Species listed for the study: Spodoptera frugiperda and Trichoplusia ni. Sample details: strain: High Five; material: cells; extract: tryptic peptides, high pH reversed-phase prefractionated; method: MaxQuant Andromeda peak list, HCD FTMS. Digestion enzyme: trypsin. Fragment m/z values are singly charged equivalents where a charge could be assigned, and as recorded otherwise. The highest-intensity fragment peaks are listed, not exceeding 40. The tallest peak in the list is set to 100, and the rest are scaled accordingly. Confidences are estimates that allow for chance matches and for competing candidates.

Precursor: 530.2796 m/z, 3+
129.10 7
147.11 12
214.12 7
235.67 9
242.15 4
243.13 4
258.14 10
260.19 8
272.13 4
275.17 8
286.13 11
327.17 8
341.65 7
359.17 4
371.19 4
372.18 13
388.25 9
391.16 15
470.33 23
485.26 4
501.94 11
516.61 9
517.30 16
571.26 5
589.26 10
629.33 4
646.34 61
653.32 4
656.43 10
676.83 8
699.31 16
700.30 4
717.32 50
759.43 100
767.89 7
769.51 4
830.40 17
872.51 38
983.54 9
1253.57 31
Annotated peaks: 129.10 -> y1-H2O; 147.11 -> y1; 242.15 -> QI internal; 243.13 -> LE internal; 258.14 -> y2-NH3; 275.17 -> y2; 286.13 -> b5-H2O++; 327.17 -> b3-CH4SO; 359.17 -> b6++; 371.19 -> ELQ internal; 372.18 -> LEE internal; 388.25 -> y3; 391.16 -> b3; 485.26 -> ILEE internal; 517.30 -> y4; 571.26 -> b5-H2O; 589.26 -> b5; 646.34 -> y5; 653.32 -> b6-CH4SO; 699.31 -> b6-H2O; 700.30 -> b6-NH3; 717.32 -> b6; 759.43 -> y6; 830.40 -> b7; 872.51 -> y7; 983.54 -> y8-NH3
ID: M[Oxidation]KDPTQILEELQK
Estimated confidence: 0.99
Also possible: none
Modifications: oxidation on M1
Monoisotopic mass: 1587.8178 Da
Error: -0.5 ppm
Share of listed intensity explained: 76%
Bond coverage: 9 of 12
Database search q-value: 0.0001
Residues the ladder does not order: M1-D3, P4-T5